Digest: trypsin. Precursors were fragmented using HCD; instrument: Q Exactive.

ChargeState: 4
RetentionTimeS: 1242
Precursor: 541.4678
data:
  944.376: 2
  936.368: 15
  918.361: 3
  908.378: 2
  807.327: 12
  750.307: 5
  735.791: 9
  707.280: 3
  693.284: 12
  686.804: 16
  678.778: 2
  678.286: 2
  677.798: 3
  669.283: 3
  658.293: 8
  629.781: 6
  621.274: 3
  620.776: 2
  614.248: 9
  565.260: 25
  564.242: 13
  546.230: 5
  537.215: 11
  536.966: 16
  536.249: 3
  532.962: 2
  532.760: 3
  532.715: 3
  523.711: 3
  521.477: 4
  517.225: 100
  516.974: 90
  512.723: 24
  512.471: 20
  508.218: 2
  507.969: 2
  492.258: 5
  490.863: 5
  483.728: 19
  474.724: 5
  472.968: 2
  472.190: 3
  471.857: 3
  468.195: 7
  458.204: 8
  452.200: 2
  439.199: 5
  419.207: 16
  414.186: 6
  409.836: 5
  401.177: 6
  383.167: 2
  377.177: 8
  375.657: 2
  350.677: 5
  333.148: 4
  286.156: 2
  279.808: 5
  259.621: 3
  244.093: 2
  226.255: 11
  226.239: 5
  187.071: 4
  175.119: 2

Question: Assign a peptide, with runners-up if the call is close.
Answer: ERDYEGGEYEHEGGGRS[+79.9663]R
P(correct): 0.99

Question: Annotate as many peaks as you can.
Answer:
* 175.119 = y1
* 187.071 = int EG
* 244.093 = int EGG
* 350.677 = y7-H3PO4²⁺
* 375.657 = b6²⁺
* 383.167 = b3-H2O
* 401.177 = b3
* 409.836 = y10³⁺
* 419.207 = y8-H3PO4²⁺
* 468.195 = y8²⁺
* 471.857 = y12³⁺
* 472.190 = y12³⁺ iso1
* 483.728 = y9-H3PO4²⁺
* 490.863 = y13³⁺
* 516.974 = precursor-H3PO4⁴⁺
* 517.225 = precursor-H3PO4⁴⁺ iso1
* 523.711 = y9-H2O²⁺
* 532.715 = y9²⁺
* 536.249 = a4
* 536.966 = precursor-H2O⁴⁺
* 537.215 = precursor-NH3⁴⁺
* 546.230 = b4-H2O
* 564.242 = b4
* 565.260 = y10-H3PO4²⁺
* 614.248 = y10²⁺
* 629.781 = y11-H3PO4²⁺
* 658.293 = y12-H3PO4²⁺
* 669.283 = y6
* 678.778 = y11²⁺
* 686.804 = y13-H3PO4²⁺
* 693.284 = b5
* 707.280 = y12²⁺
* 735.791 = y13²⁺
* 750.307 = b6
* 807.327 = b7
* 908.378 = a8
* 918.361 = b8-H2O
* 936.368 = b8